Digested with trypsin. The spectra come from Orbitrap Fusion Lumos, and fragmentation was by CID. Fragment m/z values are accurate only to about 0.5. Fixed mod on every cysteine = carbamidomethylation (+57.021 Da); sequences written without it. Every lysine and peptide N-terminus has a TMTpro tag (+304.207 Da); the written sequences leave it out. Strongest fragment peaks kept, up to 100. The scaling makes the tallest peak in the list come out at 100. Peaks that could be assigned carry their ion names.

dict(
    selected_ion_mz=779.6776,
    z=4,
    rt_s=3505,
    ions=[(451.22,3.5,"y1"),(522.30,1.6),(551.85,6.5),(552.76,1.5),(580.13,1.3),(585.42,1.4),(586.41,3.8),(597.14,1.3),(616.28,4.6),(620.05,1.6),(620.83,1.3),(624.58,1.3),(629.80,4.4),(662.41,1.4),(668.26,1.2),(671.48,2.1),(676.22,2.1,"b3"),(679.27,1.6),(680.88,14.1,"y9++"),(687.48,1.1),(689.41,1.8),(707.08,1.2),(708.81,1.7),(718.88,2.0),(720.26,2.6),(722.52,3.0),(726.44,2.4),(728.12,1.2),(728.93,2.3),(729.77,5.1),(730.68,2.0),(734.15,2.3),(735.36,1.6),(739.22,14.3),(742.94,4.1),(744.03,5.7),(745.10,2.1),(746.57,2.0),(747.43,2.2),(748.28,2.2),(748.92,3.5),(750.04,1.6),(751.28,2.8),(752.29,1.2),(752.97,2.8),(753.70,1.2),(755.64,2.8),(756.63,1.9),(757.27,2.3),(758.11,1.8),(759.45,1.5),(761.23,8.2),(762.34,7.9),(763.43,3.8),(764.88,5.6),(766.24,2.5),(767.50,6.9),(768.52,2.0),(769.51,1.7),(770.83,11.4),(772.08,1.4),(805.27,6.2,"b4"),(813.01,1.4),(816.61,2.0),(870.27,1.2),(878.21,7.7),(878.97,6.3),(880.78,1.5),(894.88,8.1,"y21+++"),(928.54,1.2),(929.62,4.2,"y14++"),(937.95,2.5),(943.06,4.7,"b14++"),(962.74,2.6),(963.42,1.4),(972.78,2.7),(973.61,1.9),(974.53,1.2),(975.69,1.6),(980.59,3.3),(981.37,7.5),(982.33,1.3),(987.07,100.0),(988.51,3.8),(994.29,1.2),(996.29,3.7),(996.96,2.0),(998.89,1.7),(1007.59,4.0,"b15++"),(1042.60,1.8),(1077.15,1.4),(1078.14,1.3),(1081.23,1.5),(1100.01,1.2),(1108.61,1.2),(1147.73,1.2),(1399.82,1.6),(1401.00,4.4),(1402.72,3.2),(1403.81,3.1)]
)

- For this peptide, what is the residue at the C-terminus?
  Lysine, symbol K.

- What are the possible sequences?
  ENQEPLRSPEVGDEEALRPLTK
Conf.: 99%

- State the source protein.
  Nestin (NES, P48681), residues 673 to 694.

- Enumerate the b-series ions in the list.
  b3, b4, b14 and b15.